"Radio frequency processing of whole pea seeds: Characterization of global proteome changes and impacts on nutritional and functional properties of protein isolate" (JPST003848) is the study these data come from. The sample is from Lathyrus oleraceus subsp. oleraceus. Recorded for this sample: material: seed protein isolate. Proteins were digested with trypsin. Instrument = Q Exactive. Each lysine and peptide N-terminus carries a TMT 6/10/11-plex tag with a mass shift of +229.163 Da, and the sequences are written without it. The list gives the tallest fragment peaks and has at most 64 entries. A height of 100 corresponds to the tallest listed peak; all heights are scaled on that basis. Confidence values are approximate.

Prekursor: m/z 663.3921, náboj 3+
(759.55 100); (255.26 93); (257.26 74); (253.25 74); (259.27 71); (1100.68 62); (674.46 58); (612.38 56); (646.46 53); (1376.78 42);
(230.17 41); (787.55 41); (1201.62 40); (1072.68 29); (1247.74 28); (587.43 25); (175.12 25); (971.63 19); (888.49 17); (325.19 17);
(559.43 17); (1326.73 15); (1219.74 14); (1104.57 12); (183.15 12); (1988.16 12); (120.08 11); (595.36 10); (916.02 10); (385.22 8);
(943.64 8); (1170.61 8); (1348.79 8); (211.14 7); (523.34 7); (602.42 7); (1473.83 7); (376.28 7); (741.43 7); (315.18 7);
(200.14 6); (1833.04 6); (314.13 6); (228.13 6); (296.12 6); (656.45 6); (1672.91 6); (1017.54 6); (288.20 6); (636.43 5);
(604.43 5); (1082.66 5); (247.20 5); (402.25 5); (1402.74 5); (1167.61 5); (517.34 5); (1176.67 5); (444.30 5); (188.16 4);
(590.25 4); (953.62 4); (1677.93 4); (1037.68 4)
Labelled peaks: 120.08 (imm F); 175.12 (y1); 183.15 (internal LP-CO); 200.14 (internal IN-CO); 211.14 (internal LP); 228.13 (internal IN); 230.17 (whole tag); 288.20 (y2); 296.12 (internal PSE-H2O); 314.13 (internal PSE); 325.19 (internal PIN); 385.22 (y3-NH3); 402.25 (y3); 559.43 (a1); 587.43 (b1); 590.25 (internal PSEFE); 595.36 (y5-NH3); 612.38 (y5); 646.46 (a2); 656.45 (b2-H2O); 674.46 (b2); 741.43 (y6); 759.55 (a3); 787.55 (b3); 888.49 (y7); 943.64 (a5); 953.62 (b5-H2O); 971.63 (b5); 1017.54 (y8); 1072.68 (a6); 1082.66 (b6-H2O); 1100.68 (b6); 1104.57 (y9); 1201.62 (y10); 1219.74 (a7); 1247.74 (b7); 1348.79 (a8); 1376.78 (b8); 1473.83 (b9); 1988.16 (precursor)
Suggested sequence: KSLPSEFEPINLR
Confidence in the match: 0.99
Runners-up: -
Modified residues: only the fixed ones
Error: +1.8 ppm
Cleavages seen: 12 of 12
Observed mass: 1987.154 Da